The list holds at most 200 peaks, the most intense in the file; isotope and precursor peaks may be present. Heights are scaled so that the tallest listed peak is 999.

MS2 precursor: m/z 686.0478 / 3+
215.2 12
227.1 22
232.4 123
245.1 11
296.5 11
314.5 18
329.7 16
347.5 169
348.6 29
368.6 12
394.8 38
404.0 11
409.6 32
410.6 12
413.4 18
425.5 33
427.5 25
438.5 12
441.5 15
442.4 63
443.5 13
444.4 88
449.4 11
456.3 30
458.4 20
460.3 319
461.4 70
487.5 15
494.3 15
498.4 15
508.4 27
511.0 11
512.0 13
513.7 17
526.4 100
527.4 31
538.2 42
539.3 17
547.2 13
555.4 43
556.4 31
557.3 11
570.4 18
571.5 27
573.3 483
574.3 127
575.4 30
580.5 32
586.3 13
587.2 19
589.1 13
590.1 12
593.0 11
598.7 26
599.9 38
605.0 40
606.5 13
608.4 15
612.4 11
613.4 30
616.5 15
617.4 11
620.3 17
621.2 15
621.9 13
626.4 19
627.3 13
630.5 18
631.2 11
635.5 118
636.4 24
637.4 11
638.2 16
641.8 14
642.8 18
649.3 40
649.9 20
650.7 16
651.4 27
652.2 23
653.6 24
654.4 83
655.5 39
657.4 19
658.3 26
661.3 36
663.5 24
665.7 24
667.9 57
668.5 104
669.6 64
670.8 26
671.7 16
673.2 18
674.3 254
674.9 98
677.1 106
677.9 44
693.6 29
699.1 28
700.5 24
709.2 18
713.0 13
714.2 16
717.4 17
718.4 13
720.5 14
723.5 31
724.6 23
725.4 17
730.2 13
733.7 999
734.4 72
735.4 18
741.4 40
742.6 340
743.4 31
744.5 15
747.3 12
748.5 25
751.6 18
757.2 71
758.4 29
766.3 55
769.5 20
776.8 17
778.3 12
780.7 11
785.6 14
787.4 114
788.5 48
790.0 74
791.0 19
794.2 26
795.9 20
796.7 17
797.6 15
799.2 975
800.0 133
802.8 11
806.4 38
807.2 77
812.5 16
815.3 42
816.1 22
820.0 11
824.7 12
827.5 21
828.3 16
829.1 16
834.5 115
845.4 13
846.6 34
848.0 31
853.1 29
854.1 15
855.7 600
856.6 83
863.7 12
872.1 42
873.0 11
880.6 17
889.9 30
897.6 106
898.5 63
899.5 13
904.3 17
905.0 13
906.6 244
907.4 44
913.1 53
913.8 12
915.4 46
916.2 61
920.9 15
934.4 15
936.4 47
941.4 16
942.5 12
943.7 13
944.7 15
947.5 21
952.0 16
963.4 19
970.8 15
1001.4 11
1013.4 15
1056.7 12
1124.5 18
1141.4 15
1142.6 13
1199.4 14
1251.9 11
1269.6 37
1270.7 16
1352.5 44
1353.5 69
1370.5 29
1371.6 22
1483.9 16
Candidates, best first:
* ILSLVQSGVDEGATLLLDGR (confidence 99%)
Formula: C89H154N24O31 | Monoisotopic mass: 2055.1212 Da | Precursor mass error: +0.2 ppm | Backbone bonds with an ion: 11 of 19 | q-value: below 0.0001 | Protein match: Probable methylmalonate-semialdehyde/malonate-semialdehyde dehydrogenase [acylating], mitochondrial (BEMITA_LOCUS11322, A0A9P0G2U4) | Protein positions: 360-379 | Precursor neutral mass: 2055.122 Da | Order not shown by the fragments: L4-V5, G8-V9, D10-A13, T14-L15, G19-R20
Marked peaks:
b2+	227.1
y2+	232.4
y4+	460.3
y4+ isotope	461.4
b5-H2O+	508.4
b5+	526.4
b5+ isotope	527.4
y5-H2O+	555.4
y5+	573.3
y5+ isotope	574.3
y11++	580.5
b13++	635.5
b6+	654.4
b6+ isotope	655.5
y13++	658.3
y6-H2O+	668.5
b14-H2O++	677.1
b7-H2O+	723.5
b15-H2O++	733.7
b7+	741.4
b15++	742.6
y7+	787.4
y7+ isotope	788.5
b16++	799.2
b17++	855.7
y17++	872.1
b9+	897.6
y18-H2O++	906.6
b13+	1269.6
b13+ isotope	1270.7

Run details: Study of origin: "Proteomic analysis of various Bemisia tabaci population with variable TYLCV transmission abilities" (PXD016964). In terms of species, the sample is from Bemisia tabaci. The sample: material: whole adult insects; medium: cotton seedlings. Enzymatic digestion was performed using trypsin. Source instrument: LTQ Orbitrap Velos. The fragment scans are low resolution (about ±0.5 m/z).